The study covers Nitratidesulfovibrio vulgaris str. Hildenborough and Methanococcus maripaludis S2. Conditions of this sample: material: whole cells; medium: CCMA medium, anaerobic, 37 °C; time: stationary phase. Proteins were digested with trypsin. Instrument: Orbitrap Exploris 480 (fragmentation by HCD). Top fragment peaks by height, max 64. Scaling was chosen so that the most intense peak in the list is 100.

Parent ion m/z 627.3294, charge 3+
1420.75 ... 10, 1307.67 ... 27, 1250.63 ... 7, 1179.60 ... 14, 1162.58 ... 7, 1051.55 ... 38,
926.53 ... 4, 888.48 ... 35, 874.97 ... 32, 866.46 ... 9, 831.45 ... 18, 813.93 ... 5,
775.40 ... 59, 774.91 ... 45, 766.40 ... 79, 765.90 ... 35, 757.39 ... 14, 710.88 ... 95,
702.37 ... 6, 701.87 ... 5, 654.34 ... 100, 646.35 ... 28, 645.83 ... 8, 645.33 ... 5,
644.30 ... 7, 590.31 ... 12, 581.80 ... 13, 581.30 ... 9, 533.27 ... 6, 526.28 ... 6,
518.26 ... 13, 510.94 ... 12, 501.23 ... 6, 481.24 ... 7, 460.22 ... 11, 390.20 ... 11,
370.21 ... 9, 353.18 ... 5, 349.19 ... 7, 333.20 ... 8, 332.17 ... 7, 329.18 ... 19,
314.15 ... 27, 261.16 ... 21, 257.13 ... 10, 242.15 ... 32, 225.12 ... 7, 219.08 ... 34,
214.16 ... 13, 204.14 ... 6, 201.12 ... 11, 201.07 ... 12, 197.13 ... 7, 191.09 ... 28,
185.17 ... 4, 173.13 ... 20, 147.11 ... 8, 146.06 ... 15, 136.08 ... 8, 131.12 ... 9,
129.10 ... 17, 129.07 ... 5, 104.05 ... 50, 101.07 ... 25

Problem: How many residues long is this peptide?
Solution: 17 residues long.

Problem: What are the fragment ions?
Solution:
y1 +K	147.11
y2 +G	204.14
y3 +G	261.16
y4 +E	390.20
y5 +Q	518.26
y6 +K	646.35
y7 +E	775.40
y8 +L	888.48
y9 +Y	1051.55
y9^2	526.28
y10 +Q	1179.60
y10^2	590.31
y11 +A	1250.63
y12 +G	1307.67
y12^2	654.34
y13 +L	1420.75
y13^2	710.88
y14^2 +Q	774.91
y15^2 +I	831.45
y16^2 +S	874.97
b2 +MS	219.08
b3 +I	332.17
b4 +Q	460.22
y1-H2O	129.10
y5-NH3	501.23
y7-H2O	757.39
y10-NH3	1162.58
y10-H2O^2	581.30
y10-NH3^2	581.80
y12-H2O^2	645.33
y12-NH3^2	645.83
y13-H2O^2	701.87
y13-NH3^2	702.37
y14-H2O^2	765.90
y14-NH3^2	766.40
y16-NH3^2	866.46
b2-H2O	201.07
b3-H2O	314.15
a2	191.09
internal GA	129.07
internal SI-CO	173.13
internal SI	201.12
internal IQ-CO	214.16
internal IQ	242.15
internal GAQ	257.13
internal SIQ	329.18
internal QLGA	370.21
imm(Q)	101.07
imm(M)	104.05
imm(Y)	136.08

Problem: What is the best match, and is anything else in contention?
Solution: MSIQLGAQYLEKQEGGK
Chance of being right: 99%
Competing matches: none

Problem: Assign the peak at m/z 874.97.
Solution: m/z 874.97 represents y16^2, namely the last 16 residues (SIQLGAQYLEKQEGGK), charge 2+.